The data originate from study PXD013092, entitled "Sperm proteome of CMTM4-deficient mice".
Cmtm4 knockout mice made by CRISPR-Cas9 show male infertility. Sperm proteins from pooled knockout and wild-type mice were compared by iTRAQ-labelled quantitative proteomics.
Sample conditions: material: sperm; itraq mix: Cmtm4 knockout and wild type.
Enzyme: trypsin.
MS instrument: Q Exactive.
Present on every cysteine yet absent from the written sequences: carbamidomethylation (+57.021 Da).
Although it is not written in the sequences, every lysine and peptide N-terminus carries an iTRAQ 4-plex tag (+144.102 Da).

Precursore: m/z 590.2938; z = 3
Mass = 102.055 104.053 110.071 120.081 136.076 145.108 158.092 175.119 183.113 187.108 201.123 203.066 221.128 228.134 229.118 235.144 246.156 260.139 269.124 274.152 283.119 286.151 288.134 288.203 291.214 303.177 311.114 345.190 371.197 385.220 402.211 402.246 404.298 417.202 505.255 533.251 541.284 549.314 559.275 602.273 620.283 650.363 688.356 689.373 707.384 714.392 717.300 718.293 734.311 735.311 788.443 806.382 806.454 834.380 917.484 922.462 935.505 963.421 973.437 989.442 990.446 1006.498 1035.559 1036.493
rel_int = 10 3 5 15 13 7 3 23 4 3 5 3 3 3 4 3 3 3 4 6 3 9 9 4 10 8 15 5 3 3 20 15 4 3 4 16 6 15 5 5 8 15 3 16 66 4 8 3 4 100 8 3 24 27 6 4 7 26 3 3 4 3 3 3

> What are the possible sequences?
EQMSDVEVGTFVQR, probability 99%

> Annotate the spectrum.
735.311 b5
707.384 y6
834.380 b6
963.421 b7
806.454 y7
175.119 y1
402.211 b2
689.373 y6-H2O
533.251 b3
120.081 F immonium
549.314 y4
650.363 y5
402.246 y3
102.055 E immonium
286.151 y2-NH3
788.443 y7-H2O
303.177 y2
620.283 b4
717.300 b5-H2O
145.108 cleaved tag
274.152 b1
917.484 y8-H2O
345.190 y6-H2O++
201.123 internal VE-CO
602.273 b4-H2O
505.255 a3
229.118 internal VE
246.156 a1
806.382 a6
385.220 y3-NH3
228.134 internal VQ
158.092 y1-NH3
203.066 internal SD
104.053 M immonium